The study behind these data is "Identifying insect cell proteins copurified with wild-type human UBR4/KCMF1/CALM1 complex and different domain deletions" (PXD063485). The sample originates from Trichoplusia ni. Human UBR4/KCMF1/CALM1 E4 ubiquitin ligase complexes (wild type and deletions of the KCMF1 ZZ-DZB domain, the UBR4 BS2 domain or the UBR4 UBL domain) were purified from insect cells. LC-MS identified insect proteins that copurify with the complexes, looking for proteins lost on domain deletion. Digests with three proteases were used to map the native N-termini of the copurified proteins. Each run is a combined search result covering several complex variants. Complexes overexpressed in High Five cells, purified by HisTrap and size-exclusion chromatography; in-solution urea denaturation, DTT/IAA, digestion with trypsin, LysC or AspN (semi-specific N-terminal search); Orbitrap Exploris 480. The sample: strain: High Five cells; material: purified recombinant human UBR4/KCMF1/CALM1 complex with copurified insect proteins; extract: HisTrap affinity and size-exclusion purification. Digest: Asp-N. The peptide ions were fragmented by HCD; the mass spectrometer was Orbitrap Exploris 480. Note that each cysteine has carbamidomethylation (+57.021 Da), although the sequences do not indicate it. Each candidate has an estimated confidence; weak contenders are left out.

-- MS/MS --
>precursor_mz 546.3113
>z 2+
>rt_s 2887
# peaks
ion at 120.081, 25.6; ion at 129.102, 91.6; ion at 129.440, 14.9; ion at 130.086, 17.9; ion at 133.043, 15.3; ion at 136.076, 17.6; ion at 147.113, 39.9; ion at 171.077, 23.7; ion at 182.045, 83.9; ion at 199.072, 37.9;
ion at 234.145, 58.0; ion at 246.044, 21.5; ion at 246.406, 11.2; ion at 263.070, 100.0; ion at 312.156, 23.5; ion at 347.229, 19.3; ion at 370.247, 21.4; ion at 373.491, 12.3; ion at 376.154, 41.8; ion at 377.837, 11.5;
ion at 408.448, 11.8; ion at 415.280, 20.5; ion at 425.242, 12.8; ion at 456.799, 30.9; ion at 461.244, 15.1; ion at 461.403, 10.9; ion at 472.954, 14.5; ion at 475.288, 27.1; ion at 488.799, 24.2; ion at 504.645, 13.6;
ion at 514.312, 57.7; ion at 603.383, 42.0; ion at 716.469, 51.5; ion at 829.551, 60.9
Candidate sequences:
* DM(ox)LIKQLSK, high
PTMs: oxidation on M2 | Theoretical neutral mass: 1090.6056 Da | Error: +2.2 ppm | Intensity explained: 72% | Cleavages seen: 8 of 8 | Measured neutral mass: 1090.608 Da
Labelled peaks: 147.113 y1 | 234.145 y2 | 347.229 y3 | 475.288 y4 | 603.383 y5 | 716.469 y6 | 829.551 y7 | 415.280 y7^2 | 488.799 y8^2 | 263.070 b2 | 376.154 b3 | 129.102 y1-H2O | 130.086 y1-NH3 | 456.799 y8-CH4SO^2 | 199.072 b2-CH4SO | 312.156 b3-CH4SO | 425.242 b4-CH4SO | 514.312 precursor-CH4SO^2 | 370.247 internal IKQ